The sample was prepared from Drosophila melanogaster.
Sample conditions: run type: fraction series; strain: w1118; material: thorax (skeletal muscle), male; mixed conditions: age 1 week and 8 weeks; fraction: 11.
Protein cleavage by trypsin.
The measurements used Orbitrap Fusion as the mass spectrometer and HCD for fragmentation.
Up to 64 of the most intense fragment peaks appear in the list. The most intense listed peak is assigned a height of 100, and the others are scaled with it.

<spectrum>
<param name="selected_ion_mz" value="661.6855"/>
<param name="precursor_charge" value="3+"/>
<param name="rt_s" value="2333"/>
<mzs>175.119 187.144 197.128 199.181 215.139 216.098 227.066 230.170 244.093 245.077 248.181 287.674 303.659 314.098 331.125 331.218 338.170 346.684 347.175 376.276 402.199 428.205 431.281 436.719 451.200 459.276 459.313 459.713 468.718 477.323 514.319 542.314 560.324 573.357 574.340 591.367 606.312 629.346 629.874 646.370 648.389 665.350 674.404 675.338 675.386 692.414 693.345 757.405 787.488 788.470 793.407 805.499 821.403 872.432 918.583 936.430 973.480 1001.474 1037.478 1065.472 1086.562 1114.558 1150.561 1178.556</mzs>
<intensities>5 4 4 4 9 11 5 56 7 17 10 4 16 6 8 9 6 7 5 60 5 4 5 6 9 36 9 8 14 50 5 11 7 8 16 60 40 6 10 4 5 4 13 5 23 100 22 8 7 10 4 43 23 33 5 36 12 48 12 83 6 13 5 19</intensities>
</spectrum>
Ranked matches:
1) (tmt)-TQM(ox)SQDEIITNTK(tmt) (0.99)
Modified residues: a TMT 6/10/11-plex tag on the N-terminus, oxidation on M3 and a TMT 6/10/11-plex tag on K13; Explained intensity: 86%; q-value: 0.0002; Source protein: Kinesin light chain (Klc, P46824); Taxon: Drosophila melanogaster; Measured neutral mass: 1982.035 Da
Peak labels:
y4 692.414
b7 1065.472
y3 591.367
y1 376.276
tag ion 230.170
y2 477.323
b7-CH4SO 1001.474
y5 805.499
b3 606.312
b6 936.430
b2 459.276
b6-CH4SO 872.432
b5 821.403
y4-NH3 675.386
b4 693.345
b8 1178.556
int. DE 245.077
y3-NH3 574.340
y4-H2O 674.404
b8-CH4SO 1114.558
a7 1037.478
int. SQ 216.098
b3-CH4SO 542.314
y5-NH3 788.470
b1 331.218
int. IT 215.139
y2-H2O 459.313
int. SQD 331.125
b5-CH4SO 757.405
y3-H2O 573.357
y5-H2O 787.488
int. QD 244.093
b4-CH4SO 629.346
y6 918.583
int. DE-H2O 227.066
a8 1150.561
a2 431.281
b4-H2O 675.338
int. IT-H2O 197.128
a5 793.407
a4 665.350
int. IT-CO 187.144
y3-NH3++ 287.674